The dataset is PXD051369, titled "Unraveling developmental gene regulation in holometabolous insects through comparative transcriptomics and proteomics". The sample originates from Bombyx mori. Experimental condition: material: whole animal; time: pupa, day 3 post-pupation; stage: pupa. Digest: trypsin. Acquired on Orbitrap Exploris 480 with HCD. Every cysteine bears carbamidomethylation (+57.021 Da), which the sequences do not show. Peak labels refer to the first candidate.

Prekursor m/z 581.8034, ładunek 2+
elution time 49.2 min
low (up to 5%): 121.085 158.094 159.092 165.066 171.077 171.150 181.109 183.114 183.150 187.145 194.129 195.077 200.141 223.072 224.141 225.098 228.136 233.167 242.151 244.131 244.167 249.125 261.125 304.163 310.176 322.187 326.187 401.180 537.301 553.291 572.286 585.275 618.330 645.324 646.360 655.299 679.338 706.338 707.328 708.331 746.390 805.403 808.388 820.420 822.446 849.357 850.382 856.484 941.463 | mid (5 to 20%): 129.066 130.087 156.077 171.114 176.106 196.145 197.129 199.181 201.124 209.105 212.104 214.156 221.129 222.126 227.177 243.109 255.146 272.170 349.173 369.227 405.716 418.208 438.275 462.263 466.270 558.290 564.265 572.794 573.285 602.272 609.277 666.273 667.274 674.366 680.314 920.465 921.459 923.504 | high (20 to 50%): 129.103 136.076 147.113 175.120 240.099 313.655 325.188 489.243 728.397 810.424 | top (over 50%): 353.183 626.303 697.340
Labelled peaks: [(175.120, "y1 +R"), (304.163, "y2 +E"), (418.208, "y3 +N"), (489.243, "y4 +A"), (626.303, "y5 +H"), (313.655, "y5²⁺"), (697.340, "y6 +A"), (349.173, "y6²⁺"), (810.424, "y7 +L"), (405.716, "y7²⁺"), (923.504, "y8 +L"), (462.263, "y8²⁺"), (240.099, "b2 +[Gln->pyro-Glu]-QQ"), (353.183, "b3 +L"), (466.270, "b4 +L"), (537.301, "b5 +A"), (674.366, "b6 +H"), (158.094, "y1-NH3"), (401.180, "y3-NH3"), (609.277, "y5-NH3"), (680.314, "y6-NH3"), (223.072, "b2-NH3"), (212.104, "a2"), (325.188, "a3"), (438.275, "a4"), (572.794, "precursor-H2O²⁺"), (573.285, "precursor-NH3²⁺"), (181.109, "int(AH-CO)"), (199.181, "int(LL-CO)"), (209.105, "int(AH)"), (214.156, "int(QL-CO)"), (227.177, "int(LL)"), (242.151, "int(QL)"), (322.187, "int(LAH)")]
First choice: [Gln->pyro-Glu]-QQLLAHANER
Certainty: 0.99
Other contenders: -
Chemical formula: C49H79N17O16; Error: +2.7 ppm; Matched intensity: 61%; Bonds covered: 8 of 9; Species: Bombyx mori; Precursor neutral mass: 1161.592 Da